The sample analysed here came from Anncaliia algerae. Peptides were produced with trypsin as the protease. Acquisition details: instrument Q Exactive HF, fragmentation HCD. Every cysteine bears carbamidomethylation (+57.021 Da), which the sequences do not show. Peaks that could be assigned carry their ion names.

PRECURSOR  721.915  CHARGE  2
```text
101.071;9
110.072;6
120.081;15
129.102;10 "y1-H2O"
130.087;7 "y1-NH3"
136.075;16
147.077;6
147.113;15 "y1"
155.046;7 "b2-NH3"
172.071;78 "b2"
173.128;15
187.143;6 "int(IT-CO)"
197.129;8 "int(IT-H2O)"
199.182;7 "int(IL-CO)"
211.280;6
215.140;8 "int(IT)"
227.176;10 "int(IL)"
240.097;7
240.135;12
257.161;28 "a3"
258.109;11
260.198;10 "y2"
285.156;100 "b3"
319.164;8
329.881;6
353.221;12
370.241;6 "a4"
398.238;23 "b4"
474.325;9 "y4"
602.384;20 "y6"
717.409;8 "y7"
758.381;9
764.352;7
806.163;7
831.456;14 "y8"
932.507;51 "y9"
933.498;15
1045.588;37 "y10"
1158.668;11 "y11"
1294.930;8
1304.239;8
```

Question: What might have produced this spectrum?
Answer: GNILITNDGATILK 0.99

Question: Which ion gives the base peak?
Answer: The peak at m/z 285.156 belongs to b3, i.e. the first 3 residues (GNI), charge 1+.

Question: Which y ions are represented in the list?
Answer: y1, y2, y4, y6, y7, y8, y9, y10 and y11.

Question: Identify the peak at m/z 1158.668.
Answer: The ion y11 gives the peak at m/z 1158.668; it corresponds to the last 11 residues (LITNDGATILK), charge 1+.